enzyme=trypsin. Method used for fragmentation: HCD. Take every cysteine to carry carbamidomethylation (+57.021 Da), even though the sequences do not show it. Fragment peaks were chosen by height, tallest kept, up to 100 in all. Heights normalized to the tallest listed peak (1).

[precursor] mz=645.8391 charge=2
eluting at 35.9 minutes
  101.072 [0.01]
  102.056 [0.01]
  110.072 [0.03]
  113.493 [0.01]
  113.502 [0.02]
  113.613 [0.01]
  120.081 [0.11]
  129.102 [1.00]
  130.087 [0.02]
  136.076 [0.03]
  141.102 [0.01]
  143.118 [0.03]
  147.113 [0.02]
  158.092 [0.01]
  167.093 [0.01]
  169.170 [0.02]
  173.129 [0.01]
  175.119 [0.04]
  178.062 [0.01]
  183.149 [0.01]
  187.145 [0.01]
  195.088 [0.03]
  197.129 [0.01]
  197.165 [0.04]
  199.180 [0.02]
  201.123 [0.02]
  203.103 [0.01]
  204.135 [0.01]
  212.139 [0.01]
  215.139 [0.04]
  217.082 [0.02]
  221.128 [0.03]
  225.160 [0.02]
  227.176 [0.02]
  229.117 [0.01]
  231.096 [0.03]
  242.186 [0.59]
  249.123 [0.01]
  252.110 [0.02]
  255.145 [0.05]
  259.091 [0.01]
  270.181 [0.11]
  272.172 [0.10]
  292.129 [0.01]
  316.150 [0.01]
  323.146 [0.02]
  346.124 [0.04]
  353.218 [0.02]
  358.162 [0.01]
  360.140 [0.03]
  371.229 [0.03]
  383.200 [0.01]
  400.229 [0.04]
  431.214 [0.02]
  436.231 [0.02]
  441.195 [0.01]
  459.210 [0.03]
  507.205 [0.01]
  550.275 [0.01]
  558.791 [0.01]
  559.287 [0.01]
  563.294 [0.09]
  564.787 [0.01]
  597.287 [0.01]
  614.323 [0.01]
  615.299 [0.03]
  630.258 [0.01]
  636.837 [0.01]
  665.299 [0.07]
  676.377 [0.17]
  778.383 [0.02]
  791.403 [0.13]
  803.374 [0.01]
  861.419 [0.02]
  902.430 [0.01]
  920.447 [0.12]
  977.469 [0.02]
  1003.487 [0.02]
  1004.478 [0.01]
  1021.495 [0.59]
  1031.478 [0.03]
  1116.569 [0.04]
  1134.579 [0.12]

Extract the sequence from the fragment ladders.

A precursor at m/z 645.8391 with charge 2+ means a neutral mass of 1289.664 Da.

y series read C-terminus first; origin at water plus a proton (19.018):
y1 175.119: +156.101 = R
y2 272.172: +97.053 = P
y3 400.229: +128.057 = Q
y4 563.294: +163.065 = Y
y5 676.377: +113.083 = L/I
y6 791.403: +115.026 = D
y7 920.447: +129.044 = E
y8 1021.495: +101.048 = T
y9 1134.579: +113.084 = L/I
Beyond the last y ion, up to the whole peptide (MH+): 156.09 = maybe R, or G + V; order not shown

b series read N-terminus first; origin at a proton (1.007):
b2 270.181: +269.174 = maybe L/I + R; order not shown
b3 371.229: +101.048 = T
b5 615.299: +244.070 = maybe D + E, or M(+15.99) + P; order not shown

From these steps alone: {156.09}LTEDLYQPR. L is written for L/I.

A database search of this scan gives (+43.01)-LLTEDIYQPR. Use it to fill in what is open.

(+43.01)-L accounts for the 156.09 gap (calc. 156.090).
Calculated mass 1289.662 Da; observed 1289.664 Da.

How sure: 85%
Peak identities:
a1: 129.10
a2: 242.19
y8: 1021.50
y5: 676.38
y6: 791.40
y9: 1134.58
y7: 920.45
b2: 270.18
y2: 272.17
y4: 563.29
y2-NH3: 255.15
int LT: 215.14
y1: 175.12
y3: 400.23
int TED: 346.12
int TE: 231.10
int LTED: 459.21
b5: 615.30
b3: 371.23
immonium Y: 136.08
int DI-CO: 201.12
b3-H2O: 353.22
y8-H2O: 1003.49
int TE-CO: 203.10
precursor-H2O²⁺: 636.84
b5-H2O: 597.29
immonium Q: 101.07
int LT-H2O: 197.13
y7-H2O: 902.43
int YQ: 292.13
immonium E: 102.06
y3-NH3: 383.20
int LT-CO: 187.15
int DI: 229.12
int EDI: 358.16
y1-NH3: 158.09
y9-H2O²⁺: 558.79